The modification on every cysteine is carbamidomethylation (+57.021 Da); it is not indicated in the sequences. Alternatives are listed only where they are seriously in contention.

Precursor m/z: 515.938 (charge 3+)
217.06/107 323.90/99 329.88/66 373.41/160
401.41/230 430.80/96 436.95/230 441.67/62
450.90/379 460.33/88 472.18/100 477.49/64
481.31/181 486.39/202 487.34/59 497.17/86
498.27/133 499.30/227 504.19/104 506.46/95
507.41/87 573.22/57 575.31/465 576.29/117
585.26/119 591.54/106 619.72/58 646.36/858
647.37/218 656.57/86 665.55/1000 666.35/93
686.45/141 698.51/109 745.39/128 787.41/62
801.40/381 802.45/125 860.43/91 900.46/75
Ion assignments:
- b2, 217.06
- y6(2+), 323.90
- y7(2+), 373.41
- b7(2+), 401.41
- y8(2+), 430.80
- b8-H2O(2+), 441.67
- b8(2+), 450.90
- y4, 460.33
- b9-H2O(2+), 477.49
- b9(2+), 486.39
- b5, 573.22
- y5, 575.31
- y5+i, 576.29
- y6, 646.36
- y6+i, 647.37
- y12(2+), 665.55
- b6, 686.45
- y7, 745.39
- b7, 801.40
- b7+i, 802.45
- y8, 860.43
- b8, 900.46
Candidate: SEDKLLDVADEIAK (confidence 99%)
PTMs: none; Chemical formula: C66H112N16O26; Calculated mass: 1544.7934 Da; Intensity explained: 72%; Bonds covered: 7 of 13; Precursor neutral mass: 1544.792 Da; Order not shown by the fragments: S1-E2, D3-L5, E11-K14

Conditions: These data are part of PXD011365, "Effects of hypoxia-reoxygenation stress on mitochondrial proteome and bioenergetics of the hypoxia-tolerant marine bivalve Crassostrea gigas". The specimen is from Magallana gigas. Experimental condition: material: gill mitochondria; extract: phosphoprotein-enriched mitochondrial proteins. Peptides were generated by digestion with trypsin. The spectra were recorded with CID fragmentation. Fragment masses are of low resolution, good to about 0.5 m/z.